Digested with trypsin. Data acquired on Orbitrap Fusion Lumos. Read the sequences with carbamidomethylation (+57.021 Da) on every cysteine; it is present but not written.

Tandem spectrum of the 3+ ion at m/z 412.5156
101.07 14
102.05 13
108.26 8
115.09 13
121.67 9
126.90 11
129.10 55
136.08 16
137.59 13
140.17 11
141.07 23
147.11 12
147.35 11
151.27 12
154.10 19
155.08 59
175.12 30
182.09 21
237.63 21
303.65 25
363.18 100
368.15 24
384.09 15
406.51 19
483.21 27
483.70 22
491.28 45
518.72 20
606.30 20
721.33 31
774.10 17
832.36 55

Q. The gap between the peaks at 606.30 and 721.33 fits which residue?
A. The separation is 115.03, consistent with aspartate (D) at residue mass 115.03.

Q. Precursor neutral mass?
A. Take the m/z, subtract 1.00728, multiply what remains by 3, and you get 1234.525 Da.

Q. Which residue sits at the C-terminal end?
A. Arginine, symbol R.

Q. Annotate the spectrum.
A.
mz,ion
101.07,a1
102.05,immonium E
175.12,y1
182.09,y3^2+
237.63,y4-NH3^2+
303.65,y5^2+
363.18,y3
368.15,b4-H2O
406.51,precursor-H2O^3+
483.21,y8^2+
491.28,y4
518.72,y9^2+
606.30,y5
721.33,y6
832.36,y7-H2O

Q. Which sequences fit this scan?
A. QAADEDDKGMR (prob. 0.99)

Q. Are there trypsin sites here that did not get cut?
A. Missed after K8; count 1.

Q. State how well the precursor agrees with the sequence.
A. Error in ppm: +0.1 (calculated m/z 412.5155).

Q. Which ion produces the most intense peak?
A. At m/z 363.18: y3, corresponding to the last 3 residues (GMR), charge 1+.